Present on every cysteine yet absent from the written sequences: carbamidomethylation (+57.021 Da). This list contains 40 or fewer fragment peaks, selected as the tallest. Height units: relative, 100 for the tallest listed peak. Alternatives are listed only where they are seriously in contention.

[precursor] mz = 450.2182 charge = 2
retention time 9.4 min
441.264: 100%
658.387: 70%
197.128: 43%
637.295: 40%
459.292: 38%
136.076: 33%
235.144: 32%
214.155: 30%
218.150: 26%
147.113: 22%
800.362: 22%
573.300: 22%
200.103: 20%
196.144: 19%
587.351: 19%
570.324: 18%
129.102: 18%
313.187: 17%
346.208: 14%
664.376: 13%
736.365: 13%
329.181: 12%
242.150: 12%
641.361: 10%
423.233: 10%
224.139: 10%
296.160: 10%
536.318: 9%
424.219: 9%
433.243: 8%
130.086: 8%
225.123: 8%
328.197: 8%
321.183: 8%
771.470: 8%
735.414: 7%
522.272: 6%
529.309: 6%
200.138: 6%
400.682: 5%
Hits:
- VYDM[+15.9949]LSR	secure
Calculated mass: 898.4219 Da
Precursor mass error: -0.0 ppm
Intensity explained: 22%
Backbone bonds with an ion: 3 of 6
Observed mass: 898.422 Da
Order taken from the database: M4-R7
Fragment assignments: 136.076 imm(Y) | 235.144 a2 | 400.682 y6++ | 522.272 y4 | 573.300 y5-CH4SO | 637.295 y5 | 736.365 y6-CH4SO | 800.362 y6

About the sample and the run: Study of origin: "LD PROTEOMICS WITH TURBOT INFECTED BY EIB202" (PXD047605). Origin (species): Scophthalmus maximus. Conditions of this sample: material: liver lipid droplets; time: 48 hours post-injection; treatment: PBS injection (control). Enzyme: trypsin. Spectra from Q Exactive HF, fragmentation method HCD.